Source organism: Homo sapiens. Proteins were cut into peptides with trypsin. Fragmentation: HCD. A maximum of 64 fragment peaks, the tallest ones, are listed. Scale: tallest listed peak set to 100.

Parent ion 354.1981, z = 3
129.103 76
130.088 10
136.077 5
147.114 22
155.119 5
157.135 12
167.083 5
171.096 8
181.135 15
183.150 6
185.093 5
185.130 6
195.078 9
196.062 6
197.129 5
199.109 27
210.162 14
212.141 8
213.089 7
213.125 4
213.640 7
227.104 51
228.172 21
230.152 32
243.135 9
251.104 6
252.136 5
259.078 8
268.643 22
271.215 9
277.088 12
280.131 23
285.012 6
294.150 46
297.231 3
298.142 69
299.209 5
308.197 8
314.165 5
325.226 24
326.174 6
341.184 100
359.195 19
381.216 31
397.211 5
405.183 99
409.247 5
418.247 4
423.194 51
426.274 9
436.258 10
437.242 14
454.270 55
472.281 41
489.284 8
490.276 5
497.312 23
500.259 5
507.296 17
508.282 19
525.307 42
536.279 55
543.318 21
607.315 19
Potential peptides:
  KVPEALEM[+15.9949]K [confident]
Calculated mass: 1059.5634 Da; Error: +8.5 ppm; Bond coverage: 7 of 8
Fragment ions:
mz,ion
129.103,y1-H2O
130.088,y1-NH3
147.114,y1
157.135,internal-AL-CO
185.130,internal-AL
197.129,internal-VP
199.109,internal-PE-CO
210.162,b2-H2O
227.104,internal-PE
228.172,b2
230.152,y2-CH4SO
243.135,internal-LE
259.078,internal-EM[+15.9949]-H2O
268.643,y4++
277.088,internal-EM[+15.9949]
280.131,internal-PEA-H2O
294.150,y2
297.231,a3
298.142,internal-PEA
308.197,b3-NH3
325.226,b3
326.174,internal-VPE
359.195,y3-CH4SO
397.211,internal-VPEA
405.183,y3-H2O
423.194,y3
426.274,a4
436.258,b4-H2O
437.242,b4-NH3
454.270,b4
472.281,y4-CH4SO
497.312,a5
507.296,b5-H2O
508.282,b5-NH3
525.307,b5
536.279,y4
543.318,y5-CH4SO
607.315,y5